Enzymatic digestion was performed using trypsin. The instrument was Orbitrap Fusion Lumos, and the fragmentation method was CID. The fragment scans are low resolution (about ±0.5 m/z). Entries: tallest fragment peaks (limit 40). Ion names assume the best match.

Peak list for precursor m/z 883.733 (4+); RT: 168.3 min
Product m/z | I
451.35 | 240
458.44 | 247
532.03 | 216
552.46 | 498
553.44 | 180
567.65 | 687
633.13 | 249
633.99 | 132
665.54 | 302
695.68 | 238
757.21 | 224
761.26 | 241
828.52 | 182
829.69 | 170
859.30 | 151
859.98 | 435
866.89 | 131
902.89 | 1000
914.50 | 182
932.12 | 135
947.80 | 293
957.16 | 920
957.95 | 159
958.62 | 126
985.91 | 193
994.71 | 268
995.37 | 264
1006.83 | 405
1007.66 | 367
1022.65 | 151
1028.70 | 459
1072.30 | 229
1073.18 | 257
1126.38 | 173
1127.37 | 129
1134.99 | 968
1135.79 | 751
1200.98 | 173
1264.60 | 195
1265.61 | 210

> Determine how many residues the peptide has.
Number of residues: 21.

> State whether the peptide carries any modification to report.
Yep: a TMTpro tag on the N-terminus, a TMTpro tag on K16 and a TMTpro tag on K21.

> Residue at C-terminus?
Lysine, i.e. K.

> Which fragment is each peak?
451.35 is y1 | 458.44 is b5++ | 532.03 is b6++ | 552.46 is y2 | 553.44 is y2 13C | 567.65 is b7++ | 633.13 is b8++ | 665.54 is y3 | 695.68 is y6++ | 761.26 is y7++ | 828.52 is y4 | 859.30 is b16+++ | 957.16 is b13++ | 1006.83 is b14++ | 1072.30 is b15++ | 1134.99 is y13++ | 1264.60 is b8

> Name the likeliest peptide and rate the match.
[TMTpro]-HNIMDFAMPYFIQVMK[TMTpro]EYLTK[TMTpro]
Posterior probability: 99%

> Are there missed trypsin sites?
1 in total, after K16.

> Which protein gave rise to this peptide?
Clathrin heavy chain 1 (CLTC, Q00610), residues 1589 to 1609.

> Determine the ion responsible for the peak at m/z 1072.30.
What appears at m/z 1072.30 is b15++, namely the first 15 residues (HNIMDFAMPYFIQVM), charge 2+.